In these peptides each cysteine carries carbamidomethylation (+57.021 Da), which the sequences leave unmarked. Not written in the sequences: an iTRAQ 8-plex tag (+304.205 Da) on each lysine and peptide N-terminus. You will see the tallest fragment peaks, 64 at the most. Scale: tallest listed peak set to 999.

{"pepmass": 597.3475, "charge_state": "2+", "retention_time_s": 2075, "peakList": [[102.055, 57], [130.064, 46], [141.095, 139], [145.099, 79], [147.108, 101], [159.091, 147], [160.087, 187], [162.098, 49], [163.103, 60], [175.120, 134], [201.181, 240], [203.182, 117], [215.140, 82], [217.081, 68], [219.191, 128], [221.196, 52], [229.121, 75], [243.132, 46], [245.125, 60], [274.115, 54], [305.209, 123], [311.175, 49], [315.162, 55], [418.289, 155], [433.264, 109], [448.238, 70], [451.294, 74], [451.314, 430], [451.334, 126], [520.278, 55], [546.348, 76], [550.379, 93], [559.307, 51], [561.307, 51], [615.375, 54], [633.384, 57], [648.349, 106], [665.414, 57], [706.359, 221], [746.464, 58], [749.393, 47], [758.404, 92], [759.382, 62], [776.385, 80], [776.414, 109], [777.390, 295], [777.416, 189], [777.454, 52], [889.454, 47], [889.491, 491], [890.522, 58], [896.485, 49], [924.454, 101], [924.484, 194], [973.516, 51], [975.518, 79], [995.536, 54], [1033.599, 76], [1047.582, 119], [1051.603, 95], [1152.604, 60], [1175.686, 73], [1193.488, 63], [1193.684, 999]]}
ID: IQSIWSR
Posterior probability: 0.98
Mods: only the fixed ones; Theoretical neutral mass: 1192.6871 Da; Share of listed intensity explained: 31%; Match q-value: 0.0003; Stretches of unproven order: W5-S6
Peak assignments:
159.091: imm(W)
175.120: y1
245.125: y2-NH3
305.209: tag ion
418.289: b1
448.238: y3
546.348: b2
561.307: y4
615.375: b3-H2O
633.384: b3
648.349: y5
746.464: b4
758.404: y6-H2O
759.382: y6-NH3
776.414: y6
1193.684: parent

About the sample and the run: The sample material stems from Mus musculus. Experimental condition: material: cultured fibroblast cells; time: 24 h treatment; medium: DMEM with 10% fetal bovine serum; mixed in run: normal NIH-3T3 and Ras-transformed NIH-3T3 cells treated with vehicle (DMSO), geldanamycin, PU-H71 or pochoxime A. Protein cleavage by trypsin. Spectrometer: TripleTOF 5600.